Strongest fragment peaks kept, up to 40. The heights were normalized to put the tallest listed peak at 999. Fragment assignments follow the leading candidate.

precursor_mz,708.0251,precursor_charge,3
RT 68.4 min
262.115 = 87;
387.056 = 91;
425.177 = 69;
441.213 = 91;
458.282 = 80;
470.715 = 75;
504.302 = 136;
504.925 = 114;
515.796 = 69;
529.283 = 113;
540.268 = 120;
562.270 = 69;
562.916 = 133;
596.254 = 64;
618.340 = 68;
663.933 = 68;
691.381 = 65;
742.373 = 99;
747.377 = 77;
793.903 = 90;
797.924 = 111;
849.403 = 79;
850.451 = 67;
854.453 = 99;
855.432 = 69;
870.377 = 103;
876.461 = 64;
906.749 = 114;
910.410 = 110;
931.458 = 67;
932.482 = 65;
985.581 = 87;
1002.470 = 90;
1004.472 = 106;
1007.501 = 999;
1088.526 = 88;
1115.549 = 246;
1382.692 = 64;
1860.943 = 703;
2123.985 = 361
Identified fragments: 262.12 b2 | 425.18 b3 | 618.34 y5 | 747.38 y6 | 1002.47 b8 | 1007.50 y8 | 1115.55 b9 | 1860.94 y15
Peptide candidates:
1. NFYSTKFNIPYEEITQK, fairly high
Mods: none; Chemical formula: C99H144N22O30; Calculated mass: 2121.0419 Da; Share of listed intensity explained: 43%; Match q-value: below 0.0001; Species: Flavobacterium johnsoniae; Measured neutral mass: 2121.053 Da; Stretches of unproven order: N1-F2, S4-N8, P10-Y11, E13-K17

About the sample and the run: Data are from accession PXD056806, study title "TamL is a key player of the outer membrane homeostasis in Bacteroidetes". The sample originates from Flavobacterium johnsoniae. Recorded for this sample: medium: CYE medium. Digestion enzyme: trypsin. Mass spectrometer used: timsTOF Pro.